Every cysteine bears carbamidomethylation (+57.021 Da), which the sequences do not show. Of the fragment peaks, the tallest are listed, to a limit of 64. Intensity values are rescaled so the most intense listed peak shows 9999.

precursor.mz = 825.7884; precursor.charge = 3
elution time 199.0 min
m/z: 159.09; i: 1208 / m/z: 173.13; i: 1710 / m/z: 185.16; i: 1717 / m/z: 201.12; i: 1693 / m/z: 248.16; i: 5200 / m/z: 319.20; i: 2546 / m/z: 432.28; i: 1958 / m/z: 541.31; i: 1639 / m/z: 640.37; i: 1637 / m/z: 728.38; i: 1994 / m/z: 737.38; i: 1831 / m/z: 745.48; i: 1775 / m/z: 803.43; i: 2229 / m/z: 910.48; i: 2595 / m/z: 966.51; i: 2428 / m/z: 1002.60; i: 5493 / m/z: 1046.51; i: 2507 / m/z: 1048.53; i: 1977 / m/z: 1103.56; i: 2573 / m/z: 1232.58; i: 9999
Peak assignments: y2 = 248.16, y3 = 319.20, y4 = 432.28, y7 = 745.48, y9 = 1002.60, b5 = 541.31, b6 = 640.37, b7 = 803.43, b9 = 1046.51, b10 = 1103.56, b11 = 1232.58, b13^2+ = 737.38, b13-H2O^2+ = 728.38, a2 = 185.16, SI-CO internal = 173.13, SI internal = 201.12, immonium W = 159.09
Assignment: VLGRDVYNEGEKLAWSIIIATK
ID confidence: 0.99
Could also be: none
Theoretical neutral mass: 2474.3533 Da; Precursor mass error: -4.0 ppm; Observed mass: 2474.343 Da

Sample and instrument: Conditions of this sample: organism: Trichodesmium; material: colonies of mixed morphology; setting: open ocean surface, subtropical Atlantic; extract: SDS protein extract, tryptic digest. Peptides were produced with trypsin as the protease. Source instrument: Q Exactive HF.